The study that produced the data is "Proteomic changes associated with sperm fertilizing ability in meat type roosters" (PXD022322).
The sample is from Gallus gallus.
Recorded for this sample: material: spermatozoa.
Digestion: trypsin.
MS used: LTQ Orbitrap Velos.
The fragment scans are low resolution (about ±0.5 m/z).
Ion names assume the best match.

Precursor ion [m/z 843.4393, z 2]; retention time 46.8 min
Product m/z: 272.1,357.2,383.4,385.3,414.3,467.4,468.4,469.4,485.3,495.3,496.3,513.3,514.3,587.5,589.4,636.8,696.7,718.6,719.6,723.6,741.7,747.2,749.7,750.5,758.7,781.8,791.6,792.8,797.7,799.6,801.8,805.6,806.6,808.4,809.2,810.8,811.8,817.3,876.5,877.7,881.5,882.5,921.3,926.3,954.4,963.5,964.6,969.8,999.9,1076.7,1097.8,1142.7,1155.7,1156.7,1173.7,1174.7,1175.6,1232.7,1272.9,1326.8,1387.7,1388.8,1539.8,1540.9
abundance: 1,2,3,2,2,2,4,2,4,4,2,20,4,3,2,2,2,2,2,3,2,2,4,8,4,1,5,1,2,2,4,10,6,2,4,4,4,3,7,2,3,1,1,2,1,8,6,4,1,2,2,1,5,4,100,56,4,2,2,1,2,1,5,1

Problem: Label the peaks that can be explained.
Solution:
* 589.4 = y5
* 718.6 = y6
* 805.6 = y7
* 876.5 = y8
* 963.5 = y9
* 1076.7 = y10
* 1173.7 = y11
* 587.5 = y11++
* 1387.7 = y13
* 758.7 = y14++
* 414.3 = b4
* 513.3 = b5
* 881.5 = b9
* 1326.8 = b13
* 1539.8 = b15
* 1155.7 = y11-H2O
* 495.3 = b5-H2O
* 485.3 = a5
* 514.3 = b5 isotope
* 806.6 = y7 isotope
* 877.7 = y8 isotope
* 882.5 = b9 isotope
* 1174.7 = y11 isotope
* 1388.8 = y13 isotope
* 1540.9 = b15 isotope

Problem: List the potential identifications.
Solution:
#1 GLQDVPLSASETQNVK (confident)

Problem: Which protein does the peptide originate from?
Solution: Leucine-rich repeat and death domain-containing protein 1 (CYP51A1, A0A8V0XNM8), residues 137 to 152.

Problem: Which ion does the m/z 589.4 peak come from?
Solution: m/z 589.4 is labelled y5, which refers to the last 5 residues (TQNVK), charge 1+.

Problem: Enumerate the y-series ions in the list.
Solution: y5, y6, y7, y8, y9, y10, y11, y13 and y14.

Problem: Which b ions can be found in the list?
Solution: b4, b5, b9, b13 and b15.